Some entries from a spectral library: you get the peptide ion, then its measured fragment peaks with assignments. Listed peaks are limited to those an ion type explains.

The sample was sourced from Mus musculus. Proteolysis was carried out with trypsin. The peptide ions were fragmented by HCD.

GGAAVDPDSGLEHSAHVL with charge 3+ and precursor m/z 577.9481
```
186.087;71 b3,
213.160;9 y2-H2O,
229.129;29 a4,
231.170;9 y2,
257.124;45 b4,
328.113;7 int DPD,
356.193;7 b5,
525.272;13 y10^2+,
526.299;9 y5,
622.308;9 y12-H2O^2+,
631.312;100 y12^2+,
663.358;12 y6,
688.825;36 y13^2+,
738.360;11 y14^2+,
774.387;7 y7-H2O,
792.399;12 y7,
962.503;14 y9,
1049.537;15 y10,
1164.566;9 y11,
1261.619;11 y12
```
Confidence in the match: 0.99